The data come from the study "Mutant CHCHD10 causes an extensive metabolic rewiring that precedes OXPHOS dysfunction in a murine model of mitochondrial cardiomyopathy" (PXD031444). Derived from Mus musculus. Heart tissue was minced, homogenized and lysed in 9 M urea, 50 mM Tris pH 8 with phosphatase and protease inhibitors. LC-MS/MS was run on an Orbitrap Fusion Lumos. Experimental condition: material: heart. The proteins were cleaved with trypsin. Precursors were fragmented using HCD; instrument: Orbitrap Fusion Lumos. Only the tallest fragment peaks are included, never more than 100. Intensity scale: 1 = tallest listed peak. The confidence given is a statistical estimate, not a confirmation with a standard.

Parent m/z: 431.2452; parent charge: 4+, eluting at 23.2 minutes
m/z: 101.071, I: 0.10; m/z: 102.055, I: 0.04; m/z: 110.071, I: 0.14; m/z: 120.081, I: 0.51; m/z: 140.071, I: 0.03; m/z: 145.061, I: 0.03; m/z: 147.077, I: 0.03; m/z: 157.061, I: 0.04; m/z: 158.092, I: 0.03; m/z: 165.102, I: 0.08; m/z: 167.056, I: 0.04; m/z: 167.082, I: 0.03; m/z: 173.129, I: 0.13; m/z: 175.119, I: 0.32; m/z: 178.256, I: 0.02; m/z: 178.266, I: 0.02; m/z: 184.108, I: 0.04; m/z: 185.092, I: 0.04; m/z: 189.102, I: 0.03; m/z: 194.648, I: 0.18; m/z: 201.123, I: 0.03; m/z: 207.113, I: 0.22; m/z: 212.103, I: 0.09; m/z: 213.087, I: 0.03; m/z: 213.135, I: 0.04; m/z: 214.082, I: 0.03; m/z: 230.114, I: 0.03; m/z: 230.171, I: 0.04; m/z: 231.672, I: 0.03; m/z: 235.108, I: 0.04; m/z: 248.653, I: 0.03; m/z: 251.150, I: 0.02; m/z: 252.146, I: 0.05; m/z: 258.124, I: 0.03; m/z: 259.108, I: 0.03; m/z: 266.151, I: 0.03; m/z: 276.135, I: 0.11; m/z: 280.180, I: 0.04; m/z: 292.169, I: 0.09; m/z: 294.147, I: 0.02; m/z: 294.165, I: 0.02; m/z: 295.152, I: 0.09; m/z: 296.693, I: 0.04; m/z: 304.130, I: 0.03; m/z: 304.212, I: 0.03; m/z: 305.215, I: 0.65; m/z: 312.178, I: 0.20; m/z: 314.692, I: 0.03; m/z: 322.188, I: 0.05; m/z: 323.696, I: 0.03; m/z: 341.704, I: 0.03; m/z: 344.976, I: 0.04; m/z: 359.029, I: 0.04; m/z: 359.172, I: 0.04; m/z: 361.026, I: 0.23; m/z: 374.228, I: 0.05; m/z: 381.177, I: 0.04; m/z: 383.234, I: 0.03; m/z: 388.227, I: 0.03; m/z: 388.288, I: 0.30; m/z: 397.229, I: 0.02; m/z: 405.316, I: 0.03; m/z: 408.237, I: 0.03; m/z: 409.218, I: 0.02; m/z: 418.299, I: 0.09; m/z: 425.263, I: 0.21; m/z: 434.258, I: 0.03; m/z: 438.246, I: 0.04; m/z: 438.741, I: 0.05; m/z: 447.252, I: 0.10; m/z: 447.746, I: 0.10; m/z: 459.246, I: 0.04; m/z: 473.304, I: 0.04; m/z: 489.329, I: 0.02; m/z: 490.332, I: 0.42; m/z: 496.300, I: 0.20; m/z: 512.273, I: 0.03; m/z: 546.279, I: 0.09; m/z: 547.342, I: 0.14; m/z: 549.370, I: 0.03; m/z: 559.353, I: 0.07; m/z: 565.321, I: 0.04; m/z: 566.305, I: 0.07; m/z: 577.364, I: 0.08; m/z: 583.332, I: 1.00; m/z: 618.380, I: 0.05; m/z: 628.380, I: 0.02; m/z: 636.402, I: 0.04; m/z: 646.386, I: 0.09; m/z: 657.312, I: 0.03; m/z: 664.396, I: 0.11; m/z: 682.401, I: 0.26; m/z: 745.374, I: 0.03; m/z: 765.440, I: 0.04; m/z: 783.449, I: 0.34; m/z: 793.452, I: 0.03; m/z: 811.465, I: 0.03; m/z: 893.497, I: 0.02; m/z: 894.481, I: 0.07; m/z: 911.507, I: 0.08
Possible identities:
1) K(+304.21)GSSFQTVSALHR (70%)
2) (+304.21)-KGSSFQTVSALHR (30%)
The peaks do not settle the modification site.
Precursor neutral mass: 1720.952 Da
Peaks accounted for, taking the likeliest candidate: 583.332 = y5+, 305.215 = cleaved tag, 120.081 = imm F, 490.332 = b2+, 783.449 = y7+, 175.119 = y1+, 682.401 = y6+, 207.113 = internal SF-CO, 425.263 = y3+, 496.300 = y4+, 312.178 = y2+, 110.071 = imm H, 173.129 = internal TV-CO, 664.396 = b4+, 276.135 = internal FQ, 101.071 = imm Q, 447.252 = y8-H2O++, 447.746 = y8-NH3++, 295.152 = y2-NH3+, 212.103 = internal QT-H2O, 292.169 = y5++, 646.386 = b4-H2O+, 577.364 = b3+, 911.507 = y8+, 894.481 = y8-NH3+, 566.305 = y5-NH3+, 559.353 = b3-H2O+, 322.188 = internal ALH, 235.108 = internal SF, 280.180 = b3-H2O++, 636.402 = a4+, 213.135 = y3++, 565.321 = y5-H2O+, 765.440 = y7-H2O+, 473.304 = b2-NH3+, 158.092 = y1-NH3+, 793.452 = b5-H2O+, 549.370 = a3+, 811.465 = b5+, 408.237 = y3-NH3+, 230.114 = internal QT, 201.123 = internal TV, 405.316 = a1+, 248.653 = y4++, 512.273 = b7-NH3++, 145.061 = internal GS, 341.704 = y6++, 323.696 = b4-H2O++, 294.165 = y2-H2O+, 251.150 = internal LH, 397.229 = b5-H2O++, 409.218 = internal SALH, 893.497 = y8-H2O+